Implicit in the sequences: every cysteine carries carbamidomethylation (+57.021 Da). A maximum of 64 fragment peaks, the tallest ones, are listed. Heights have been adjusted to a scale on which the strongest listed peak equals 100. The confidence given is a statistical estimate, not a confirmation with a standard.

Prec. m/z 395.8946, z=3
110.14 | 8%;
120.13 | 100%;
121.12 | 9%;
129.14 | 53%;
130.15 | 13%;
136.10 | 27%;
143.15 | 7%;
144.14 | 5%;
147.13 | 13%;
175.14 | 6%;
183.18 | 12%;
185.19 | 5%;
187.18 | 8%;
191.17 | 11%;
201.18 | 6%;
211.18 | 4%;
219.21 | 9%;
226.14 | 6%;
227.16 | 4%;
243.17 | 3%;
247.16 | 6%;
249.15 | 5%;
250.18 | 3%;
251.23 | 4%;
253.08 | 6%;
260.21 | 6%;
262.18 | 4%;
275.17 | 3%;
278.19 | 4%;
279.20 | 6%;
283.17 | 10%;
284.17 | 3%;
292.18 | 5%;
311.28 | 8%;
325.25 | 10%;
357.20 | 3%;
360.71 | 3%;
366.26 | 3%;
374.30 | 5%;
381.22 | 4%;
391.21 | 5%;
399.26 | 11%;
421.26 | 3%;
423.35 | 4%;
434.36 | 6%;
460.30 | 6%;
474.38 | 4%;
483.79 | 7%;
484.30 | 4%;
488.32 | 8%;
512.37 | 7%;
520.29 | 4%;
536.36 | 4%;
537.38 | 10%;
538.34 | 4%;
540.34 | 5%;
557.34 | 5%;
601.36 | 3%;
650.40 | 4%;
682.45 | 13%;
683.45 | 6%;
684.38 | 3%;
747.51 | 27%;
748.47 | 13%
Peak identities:
- 120.13: immonium F
- 129.14: y1-18
- 136.10: immonium Y
- 147.13: y1
- 283.17: a2
- 311.28: b2
- 325.25: b5(2+)
- 423.35: y3
- 536.36: b4
- 537.38: y4
- 538.34: y4 13C
- 650.40: y5
- 747.51: y6
- 748.47: y6 13C
Candidates: {"FYKPINYLK": 0.99}
Elemental formula: C60H88N12O13
Theoretical neutral mass: 1184.6594 Da
Error: +2.2 ppm
Matched intensity: 50%
Bonds covered: 6 of 8
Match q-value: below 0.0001
From protein: Oxidoreductase domain protein (Nmar_0171, A9A1U6)
Organism: Nitrosopumilus maritimus
Residues whose order the peaks leave open: F1-Y2, Y7-L8

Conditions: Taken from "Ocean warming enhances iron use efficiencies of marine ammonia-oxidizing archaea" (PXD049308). Organism(s): Nitrosopumilus maritimus SCM1. Sample conditions: strain: SCM1; material: whole cells; medium: trace metal clean medium with 1 mM ammonia. Enzyme used for proteolysis: trypsin. Mass spectrometer used: Orbitrap Fusion. Low-resolution MS/MS; allow 0.5 m/z on fragment masses.